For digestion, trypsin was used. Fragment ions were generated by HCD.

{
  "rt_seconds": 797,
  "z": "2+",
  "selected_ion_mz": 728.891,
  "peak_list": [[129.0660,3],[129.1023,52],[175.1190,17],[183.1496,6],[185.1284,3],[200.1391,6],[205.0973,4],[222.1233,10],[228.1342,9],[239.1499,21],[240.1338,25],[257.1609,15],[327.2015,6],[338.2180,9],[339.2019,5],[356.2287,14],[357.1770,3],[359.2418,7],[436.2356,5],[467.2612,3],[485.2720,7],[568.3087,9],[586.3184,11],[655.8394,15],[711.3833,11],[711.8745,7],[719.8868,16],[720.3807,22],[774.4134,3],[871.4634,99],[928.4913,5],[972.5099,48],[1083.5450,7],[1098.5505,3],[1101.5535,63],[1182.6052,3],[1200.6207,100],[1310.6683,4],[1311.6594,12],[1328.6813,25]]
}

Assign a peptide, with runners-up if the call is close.
KQVETPNTAELAR
Reliability: 0.99

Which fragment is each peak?
175.1190 (y1), 359.2418 (y3), 774.4134 (y7), 871.4634 (y8), 436.2356 (y8++), 972.5099 (y9), 1101.5535 (y10), 1200.6207 (y11), 1328.6813 (y12), 257.1609 (b2), 356.2287 (b3), 485.2720 (b4), 586.3184 (b5), 1098.5505 (b10), 1083.5450 (y10-H2O), 1182.6052 (y11-H2O), 1310.6683 (y12-H2O), 1311.6594 (y12-NH3), 655.8394 (y12-H2O++), 239.1499 (b2-H2O), 240.1338 (b2-NH3), 338.2180 (b3-H2O), 339.2019 (b3-NH3), 467.2612 (b4-H2O), 568.3087 (b5-H2O), 719.8868 (p-H2O++), 720.3807 (p-NH3++), 185.1284 (internal-LA), 200.1391 (internal-QV-CO), 228.1342 (internal-QV), 357.1770 (internal-QVE)